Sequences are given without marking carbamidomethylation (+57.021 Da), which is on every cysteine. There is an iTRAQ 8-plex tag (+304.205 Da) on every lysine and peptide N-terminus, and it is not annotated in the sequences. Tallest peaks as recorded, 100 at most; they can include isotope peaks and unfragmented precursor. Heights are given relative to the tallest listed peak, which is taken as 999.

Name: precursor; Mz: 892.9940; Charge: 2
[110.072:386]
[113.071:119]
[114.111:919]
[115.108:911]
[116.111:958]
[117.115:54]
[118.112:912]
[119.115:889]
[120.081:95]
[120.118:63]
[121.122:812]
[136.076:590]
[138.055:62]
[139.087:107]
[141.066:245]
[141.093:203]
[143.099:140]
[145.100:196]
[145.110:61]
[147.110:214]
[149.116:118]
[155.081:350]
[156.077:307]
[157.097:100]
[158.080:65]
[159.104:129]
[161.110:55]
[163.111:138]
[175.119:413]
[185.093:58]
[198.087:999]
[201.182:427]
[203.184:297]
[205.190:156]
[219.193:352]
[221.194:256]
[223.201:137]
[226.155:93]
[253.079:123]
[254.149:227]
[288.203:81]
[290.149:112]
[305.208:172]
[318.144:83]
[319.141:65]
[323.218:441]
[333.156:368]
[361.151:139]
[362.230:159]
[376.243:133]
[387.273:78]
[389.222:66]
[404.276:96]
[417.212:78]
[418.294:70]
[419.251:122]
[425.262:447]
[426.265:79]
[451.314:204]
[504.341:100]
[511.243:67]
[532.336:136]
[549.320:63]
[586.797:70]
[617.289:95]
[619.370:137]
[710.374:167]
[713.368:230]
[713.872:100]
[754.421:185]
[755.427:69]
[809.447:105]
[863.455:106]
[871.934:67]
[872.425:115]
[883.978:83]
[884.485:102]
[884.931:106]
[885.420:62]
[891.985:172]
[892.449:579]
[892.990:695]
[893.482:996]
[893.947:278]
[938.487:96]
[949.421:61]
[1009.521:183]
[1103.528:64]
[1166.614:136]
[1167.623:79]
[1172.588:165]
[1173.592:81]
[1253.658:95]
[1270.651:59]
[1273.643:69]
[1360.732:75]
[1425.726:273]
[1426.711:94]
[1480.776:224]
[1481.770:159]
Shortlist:
1) GGLSPSIDTLDHIR (confidence 99%)
Formula: C70[13C]7H129N22[15N]O25
Calculated monoisotopic mass: 1783.9735 Da
Mass error: -0.0 ppm
Taxon: Penaeus vannamei
Observed mass: 1783.973 Da
Residues whose order the peaks leave open: P5-D8, T9-D11
Fragment ions: 110.072 immonium H | 114.111 reporter ion | 115.108 reporter ion | 116.111 reporter ion | 117.115 reporter ion | 118.112 reporter ion | 119.115 reporter ion | 120.118 reporter ion | 121.122 reporter ion | 175.119 y1+ | 288.203 y2+ | 362.230 b1+ | 419.251 b2+ | 425.262 y3+ | 426.265 y3+ M+1 | 504.341 a3+ | 532.336 b3+ | 619.370 b4+ | 754.421 y6+ | 755.427 y6+ M+1 | 883.978 parent-H2O++ | 884.485 parent-NH3++ | 892.990 parent++ | 1166.614 y10+ | 1167.623 y10+ M+1 | 1253.658 y11+ | 1360.732 b11+

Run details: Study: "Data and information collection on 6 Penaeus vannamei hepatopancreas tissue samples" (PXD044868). In terms of species, the sample is from Penaeus vannamei. Sample details: material: hepatopancreas; treatment: white spot syndrome virus infection; time: 12 h post infection. The enzyme used for digestion was trypsin. Instrument used: Q Exactive HF.